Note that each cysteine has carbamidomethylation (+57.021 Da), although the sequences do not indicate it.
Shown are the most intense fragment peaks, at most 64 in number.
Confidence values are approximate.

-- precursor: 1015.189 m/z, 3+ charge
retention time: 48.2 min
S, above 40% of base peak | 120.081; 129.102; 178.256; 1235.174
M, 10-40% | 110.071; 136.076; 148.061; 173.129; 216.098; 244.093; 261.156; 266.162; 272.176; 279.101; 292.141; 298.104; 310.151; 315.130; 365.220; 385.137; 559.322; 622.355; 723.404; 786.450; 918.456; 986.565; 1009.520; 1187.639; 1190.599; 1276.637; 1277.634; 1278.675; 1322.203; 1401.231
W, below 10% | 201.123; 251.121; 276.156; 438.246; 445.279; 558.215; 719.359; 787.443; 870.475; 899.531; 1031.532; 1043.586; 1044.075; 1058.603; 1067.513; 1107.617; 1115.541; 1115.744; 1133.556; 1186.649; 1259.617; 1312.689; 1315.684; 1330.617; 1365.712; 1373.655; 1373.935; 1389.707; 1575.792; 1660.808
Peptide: QDASSSPSAQVIGLKNALSSALAQNTDLKE (prob. 0.90)
PTMs: none; Formula: C127H215N37O49; Intensity explained: 20%; Cleavages seen: 8 of 29; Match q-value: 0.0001; Source protein: Oxysterol-binding protein-related protein 3 (OSBPL3, Q9H4L5); Location: 367-396; Taxon: Homo sapiens; Observed mass: 3042.545 Da; Order taken from the database: Q1-D2, S4-L18, S19-A21, A23-Q24, N25-L28
Ion assignments:
y1	148.06
b2	244.09
y12 iso1	1277.63
b4-NH3	385.14
y12	1276.64
prec-NH3+++	1009.52
b3	315.13
y8	918.46
a2	216.10
b3-NH3	298.10
y2	276.16
y6	719.36
y9	1031.53
y12-NH3	1259.62
y26-H2O++	1312.69
b6-H2O	558.22

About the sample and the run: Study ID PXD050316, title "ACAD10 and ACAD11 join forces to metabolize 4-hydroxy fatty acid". Origin (species): Homo sapiens. HA/SBP-tagged ACAD10 affinity-purified from HepG2 lysate with anti-HA or streptavidin beads; S-Trap digestion with trypsin/LysC; nano-LC reversed-phase C18 gradient; Orbitrap Fusion Lumos DDA with HCD, Orbitrap MS1/MS2; Proteome Discoverer Sequest search. Conditions of this sample: material: cell lysate affinity pull-down; extract: anti-HA pull-down. For these measurements the instrument was Orbitrap Fusion Lumos and fragmentation was done by HCD.